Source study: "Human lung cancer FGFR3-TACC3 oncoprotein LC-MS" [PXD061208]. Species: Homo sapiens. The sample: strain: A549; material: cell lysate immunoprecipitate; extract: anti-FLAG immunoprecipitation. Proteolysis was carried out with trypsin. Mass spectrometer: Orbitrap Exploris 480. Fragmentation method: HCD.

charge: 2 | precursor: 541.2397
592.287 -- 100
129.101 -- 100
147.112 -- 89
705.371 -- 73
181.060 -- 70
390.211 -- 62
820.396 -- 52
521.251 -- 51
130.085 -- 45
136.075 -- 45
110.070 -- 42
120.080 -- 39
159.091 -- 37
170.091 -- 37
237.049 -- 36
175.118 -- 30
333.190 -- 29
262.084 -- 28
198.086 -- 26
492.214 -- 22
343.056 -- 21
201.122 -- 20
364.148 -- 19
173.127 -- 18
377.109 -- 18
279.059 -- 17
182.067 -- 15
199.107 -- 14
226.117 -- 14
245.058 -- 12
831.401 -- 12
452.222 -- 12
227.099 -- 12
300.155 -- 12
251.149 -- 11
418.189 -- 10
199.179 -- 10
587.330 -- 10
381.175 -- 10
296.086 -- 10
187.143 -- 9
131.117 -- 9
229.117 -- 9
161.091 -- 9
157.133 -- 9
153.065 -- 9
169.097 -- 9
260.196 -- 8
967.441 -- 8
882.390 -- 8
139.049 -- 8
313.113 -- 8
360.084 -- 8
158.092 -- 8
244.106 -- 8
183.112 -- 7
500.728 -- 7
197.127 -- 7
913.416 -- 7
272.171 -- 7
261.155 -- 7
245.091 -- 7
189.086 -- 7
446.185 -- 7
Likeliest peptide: NM[Oxidation]DIAMGWK
Conf.: 0.99
Alternatives: -
Modified residues: oxidation on M2 | Calculated mass: 1080.4732 Da | Intensity explained: 54% | Backbone bonds with an ion: 7 of 8 | Protein: tRNA methyltransferase 10 homolog C (TRMT10C, Q7L0Y3) | Residues: 186-194 | Species: Homo sapiens | Order taken from the database: N1-M2
Labelled peaks: 147.112 y1, 333.190 y2, 390.211 y3, 521.251 y4, 592.287 y5, 705.371 y6, 820.396 y7, 262.084 b2, 377.109 b3, 129.101 y1-H2O, 130.085 y1-NH3, 198.086 b2-CH4SO, 245.058 b2-NH3, 313.113 b3-CH4SO, 360.084 b3-NH3, 201.122 int DI-CO, 229.117 int DI, 244.106 int GW, 300.155 int DIA, 446.185 int AMGW, 159.091 immonium W